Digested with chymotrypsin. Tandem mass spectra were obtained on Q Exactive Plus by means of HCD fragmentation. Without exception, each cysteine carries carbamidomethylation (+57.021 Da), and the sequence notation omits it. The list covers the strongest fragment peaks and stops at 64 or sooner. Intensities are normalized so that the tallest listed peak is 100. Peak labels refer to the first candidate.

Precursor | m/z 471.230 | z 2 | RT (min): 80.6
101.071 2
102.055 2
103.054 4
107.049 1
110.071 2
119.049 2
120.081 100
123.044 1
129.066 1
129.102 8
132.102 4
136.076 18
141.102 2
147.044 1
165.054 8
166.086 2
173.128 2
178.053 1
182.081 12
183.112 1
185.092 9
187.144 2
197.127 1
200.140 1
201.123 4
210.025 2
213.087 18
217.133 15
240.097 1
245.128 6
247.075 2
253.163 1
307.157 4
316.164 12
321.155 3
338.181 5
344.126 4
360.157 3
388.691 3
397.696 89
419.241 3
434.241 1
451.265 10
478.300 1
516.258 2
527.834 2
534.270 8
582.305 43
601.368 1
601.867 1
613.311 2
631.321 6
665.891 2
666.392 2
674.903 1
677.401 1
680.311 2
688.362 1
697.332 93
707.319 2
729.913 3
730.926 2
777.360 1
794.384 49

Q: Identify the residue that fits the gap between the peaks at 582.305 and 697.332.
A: Gap: 115.027 | Match: aspartate (D) | Residue mass: 115.027

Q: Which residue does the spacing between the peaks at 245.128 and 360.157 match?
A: Peak-to-peak difference 115.029; matches aspartate (D), residue mass 115.027.

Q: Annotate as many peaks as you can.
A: 120.081 = immonium F, 136.076 = immonium Y, 182.081 = y1, 185.092 = internal PD-28, 213.087 = internal PD, 217.133 = a2, 245.128 = b2, 247.075 = internal DM, 321.155 = y2-17, 338.181 = y2, 344.126 = internal PDM, 360.157 = b3, 388.691 = y6-18(2+), 397.696 = y6(2+), 434.241 = y3-17, 451.265 = y3, 516.258 = internal DMIR, 582.305 = y4, 613.311 = internal PDMIR, 680.311 = y5-17, 697.332 = y5, 777.360 = y6-17, 794.384 = y6

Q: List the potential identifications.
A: {"FPDMIRY": "99%"}

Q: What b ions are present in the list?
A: b2 and b3.